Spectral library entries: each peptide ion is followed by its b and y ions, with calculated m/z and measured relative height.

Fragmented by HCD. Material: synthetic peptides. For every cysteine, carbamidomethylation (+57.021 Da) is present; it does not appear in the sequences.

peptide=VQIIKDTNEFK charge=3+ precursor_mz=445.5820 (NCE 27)
147.113:17 [y1] 212.116:3 [y3(2+)] 228.134:74 [b2]
294.181:42 [y2] 341.218:8 [b3] 423.224:4 [y3]
441.222:64 [y7(2+)] 497.764:51 [y8(2+)] 537.267:7 [y4]
554.306:100 [y9(2+)] 618.335:45 [y10(2+)] 638.314:16 [y5]
753.341:41 [y6] 881.436:53 [y7] 994.520:14 [y8]

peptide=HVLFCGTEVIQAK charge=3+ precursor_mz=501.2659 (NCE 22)
147.113:9 [y1] 218.150:16 [y2] 237.135:13 [b2]
249.147:4 [b4(2+)] 279.684:7 [y5(2+)] 329.163:14 [b5(2+)]
346.208:20 [y3] 350.219:14 [b3] 357.673:8 [b6(2+)]
394.729:14 [y7(2+)] 408.197:35 [b7(2+)] 459.293:80 [y4]
472.718:8 [b8(2+)] 497.287:41 [b4] 503.255:14 [y9(2+)]
522.253:8 [b9(2+)] 558.361:95 [y5] 657.318:30 [b5]
687.404:100 [y6] 714.339:47 [b6] 788.451:23 [y7]
815.387:16 [b7] 845.473:36 [y8] 944.429:38 [b8]
1043.498:8 [b9]

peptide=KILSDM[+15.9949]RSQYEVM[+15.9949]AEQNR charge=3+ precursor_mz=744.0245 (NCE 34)
175.119:87 [y1] 242.186:67 [b2] 289.162:20 [y2]
355.270:33 [b3] 417.220:67 [y3] 538.282:13 [b9(2+)]
546.263:40 [y4] 557.329:20 [b5] 617.300:87 [y5]
619.814:7 [b10(2+)] 684.335:27 [b11(2+)] 733.869:7 [b12(2+)]
764.336:53 [y6] 837.372:53 [y13(2+)] 863.404:60 [y7]
894.886:13 [y14(2+)] 938.402:40 [y15(2+)] 992.447:40 [y8]
994.944:100 [y16(2+)] 1051.486:33 [y17(2+)] 1155.510:13 [y9]